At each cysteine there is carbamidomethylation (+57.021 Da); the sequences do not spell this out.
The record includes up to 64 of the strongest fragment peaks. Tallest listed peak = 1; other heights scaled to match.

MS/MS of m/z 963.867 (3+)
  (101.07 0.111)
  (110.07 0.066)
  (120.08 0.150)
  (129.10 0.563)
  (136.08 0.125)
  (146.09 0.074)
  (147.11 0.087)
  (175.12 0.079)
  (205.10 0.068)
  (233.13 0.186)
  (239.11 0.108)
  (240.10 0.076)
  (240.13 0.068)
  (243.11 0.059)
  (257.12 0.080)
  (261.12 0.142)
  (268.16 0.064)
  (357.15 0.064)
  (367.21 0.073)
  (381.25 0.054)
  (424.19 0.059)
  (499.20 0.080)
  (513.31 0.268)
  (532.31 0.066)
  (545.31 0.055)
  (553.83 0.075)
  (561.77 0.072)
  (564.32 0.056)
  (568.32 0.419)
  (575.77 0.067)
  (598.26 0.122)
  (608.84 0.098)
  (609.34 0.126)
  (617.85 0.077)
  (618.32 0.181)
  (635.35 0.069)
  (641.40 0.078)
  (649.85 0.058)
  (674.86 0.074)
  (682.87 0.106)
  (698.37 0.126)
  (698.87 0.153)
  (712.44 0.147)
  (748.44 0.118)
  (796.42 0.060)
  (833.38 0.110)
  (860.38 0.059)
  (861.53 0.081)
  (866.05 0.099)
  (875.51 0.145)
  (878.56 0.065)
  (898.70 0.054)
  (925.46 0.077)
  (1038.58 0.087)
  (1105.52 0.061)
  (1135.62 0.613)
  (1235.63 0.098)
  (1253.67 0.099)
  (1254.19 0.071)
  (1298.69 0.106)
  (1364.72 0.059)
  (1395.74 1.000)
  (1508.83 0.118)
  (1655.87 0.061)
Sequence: QQKPVALINNQFLPYPYYAKPAAVR (very high)
Chemical formula: C137H209N35O34
Intensity explained: 71%
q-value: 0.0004
Neutral mass: 2888.579 Da
Ions assigned: a1 at 101.07, imm(F) at 120.08, imm(Y) at 136.08, y1 at 175.12, b4-NH3++ at 233.13, b2-H2O at 239.11, b2-NH3 at 240.10, internal-NQ at 243.11, b2 at 257.12, internal-PY at 261.12, internal-PVA at 268.16, internal-NNQ at 357.15, b3-H2O at 367.21, internal-PVAL at 381.25, internal-YPY at 424.19, y5 at 513.31, b10-NH3++ at 545.31, b10++ at 553.83, b5-NH3 at 564.32, y10++ at 568.32, b11-H2O++ at 608.84, b11-NH3++ at 609.34, b11++ at 617.85, b6-NH3 at 635.35, y6 at 641.40, y11++ at 649.85, b12-NH3++ at 682.87, y12++ at 698.37, y12++ iso1 at 698.87, y7 at 712.44, b7-NH3 at 748.44, b8-NH3 at 861.53, y8 at 875.51, b8 at 878.56, y9 at 1038.58, y10 at 1135.62, y11 at 1298.69, b12-NH3 at 1364.72, y12 at 1395.74, y13 at 1508.83, y14 at 1655.87

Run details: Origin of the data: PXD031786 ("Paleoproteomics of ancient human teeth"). Source species: Homo sapiens. Sample details: material: ancient tooth. Enzyme used for proteolysis: trypsin. Instrument used: Orbitrap Exploris 480.